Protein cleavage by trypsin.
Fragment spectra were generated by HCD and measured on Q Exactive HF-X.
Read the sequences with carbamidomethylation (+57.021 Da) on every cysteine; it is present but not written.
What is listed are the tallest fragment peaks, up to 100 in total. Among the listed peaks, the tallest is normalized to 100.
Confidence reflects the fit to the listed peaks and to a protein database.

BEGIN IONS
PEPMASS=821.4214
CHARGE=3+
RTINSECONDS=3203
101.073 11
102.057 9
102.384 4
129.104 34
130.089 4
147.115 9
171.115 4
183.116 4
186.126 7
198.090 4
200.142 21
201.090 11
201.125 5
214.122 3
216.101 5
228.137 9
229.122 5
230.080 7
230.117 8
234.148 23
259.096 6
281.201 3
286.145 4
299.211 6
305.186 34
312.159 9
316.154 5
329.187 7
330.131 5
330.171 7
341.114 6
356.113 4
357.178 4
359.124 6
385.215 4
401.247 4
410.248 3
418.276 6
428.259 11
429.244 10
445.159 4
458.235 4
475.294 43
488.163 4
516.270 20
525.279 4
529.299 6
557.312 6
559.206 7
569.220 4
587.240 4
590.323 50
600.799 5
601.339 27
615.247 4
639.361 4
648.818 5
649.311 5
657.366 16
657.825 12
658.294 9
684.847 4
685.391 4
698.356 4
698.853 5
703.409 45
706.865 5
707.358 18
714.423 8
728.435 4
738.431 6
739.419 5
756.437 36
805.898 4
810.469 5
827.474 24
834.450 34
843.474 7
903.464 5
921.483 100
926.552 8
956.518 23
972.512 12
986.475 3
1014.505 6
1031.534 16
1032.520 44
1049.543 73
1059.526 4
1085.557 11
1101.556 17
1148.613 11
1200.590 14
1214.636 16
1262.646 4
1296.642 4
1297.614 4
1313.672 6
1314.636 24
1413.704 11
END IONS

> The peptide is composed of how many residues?
The peptide has 23 residues.

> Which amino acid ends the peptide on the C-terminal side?
K, that is, lysine.

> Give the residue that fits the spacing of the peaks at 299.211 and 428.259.
It works out to 129.048, which fits glutamate (E) (residue mass 129.043).

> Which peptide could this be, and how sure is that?
AKVETQVAEEN[+0.9840]NVQSMIDGLASK (confidence 0.99)

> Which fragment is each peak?
921.483: y9, 1049.543: y10, 590.323: y6, 703.409: y7, 1032.520: y10-NH3, 475.294: y5, 756.437: b7, 129.104: y1-H2O, 305.186: y3, 834.450: y8, 827.474: b8, 1314.636: b12, 956.518: b9, 234.148: y2, 200.142: b2, 516.270: y10-H2O^2+, 707.358: b13^2+, 657.366: b6, 1031.534: y10-H2O, 1200.590: b11, 657.825: b12^2+, 101.073: Imm-Q, 1148.613: y11, 1085.557: b10, 1413.704: b13, 428.259: b4, 201.090: internal AE, 228.137: internal QV, 102.057: Imm-E, 312.159: internal VET-H2O, 147.115: y1, 230.117: internal TQ, 230.080: internal N[+0.9840]N, 186.126: internal NV-CO, 329.187: b6^2+, 330.171: internal VET, 359.124: internal EN[+0.9840]N, 738.431: b7-H2O, 299.211: b3, 341.114: internal EN[+0.9840]N-H2O, 418.276: y4, 259.096: internal EE, 600.799: b11^2+, 216.101: internal QS, 649.311: b12-NH3^2+, 229.122: internal VE, 648.818: b12-H2O^2+, 698.853: b13-H2O^2+ M+1, 201.125: y4-NH3^2+, 1297.614: b12-NH3, 525.279: y10^2+, 286.145: internal IDG, 183.116: b2-NH3, 401.247: y4-NH3, 685.391: y7-H2O, 171.115: internal VA, 445.159: internal AEEN[+0.9840], 698.356: b13-H2O^2+, 639.361: b6-H2O, 805.898: b15-H2O^2+, 728.435: a7, 130.089: y1-NH3, 198.090: internal QS-H2O, 410.248: b4-H2O, 214.122: internal NV, 281.201: b3-H2O

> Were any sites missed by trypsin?
n = 1; after K2.